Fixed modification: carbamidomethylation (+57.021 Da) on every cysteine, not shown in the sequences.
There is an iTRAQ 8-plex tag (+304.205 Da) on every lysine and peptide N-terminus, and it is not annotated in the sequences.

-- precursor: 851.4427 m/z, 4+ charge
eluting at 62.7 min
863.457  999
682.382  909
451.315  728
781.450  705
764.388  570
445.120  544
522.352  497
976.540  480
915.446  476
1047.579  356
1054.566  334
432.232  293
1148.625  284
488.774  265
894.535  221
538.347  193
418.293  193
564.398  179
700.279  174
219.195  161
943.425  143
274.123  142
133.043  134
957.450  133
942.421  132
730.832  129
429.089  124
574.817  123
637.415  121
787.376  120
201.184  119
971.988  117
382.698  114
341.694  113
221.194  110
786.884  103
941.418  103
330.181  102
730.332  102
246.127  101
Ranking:
1. LCGEVLATPTENEEIQFLCIVCAK (0.99)
Modifications: only the fixed ones | Calculated mass: 3401.7494 Da | Mass error: -2.3 ppm | Share of listed intensity explained: 63% | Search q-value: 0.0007 | From protein: FHF complex subunit HOOK interacting protein 2A (Fhip2a, D4A3I5) | Measured neutral mass: 3401.742 Da
Annotated peaks: 133.043: imm. C(cam); 246.127: LC-CO internal; 274.123: LC internal; 341.694: y3^2+; 418.293: b1; 451.315: y1; 522.352: y2; 682.382: y3; 700.279: PTENEE internal; 764.388: b4; 781.450: y4; 863.457: b5; 894.535: y5; 976.540: b6; 1047.579: b7; 1054.566: y6; 1148.625: b8

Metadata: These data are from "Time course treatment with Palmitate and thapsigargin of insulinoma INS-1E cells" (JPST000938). The sample originates from Rattus rattus. The sample was digested using trypsin. The instrument was LTQ Orbitrap Velos, and the fragmentation method was HCD.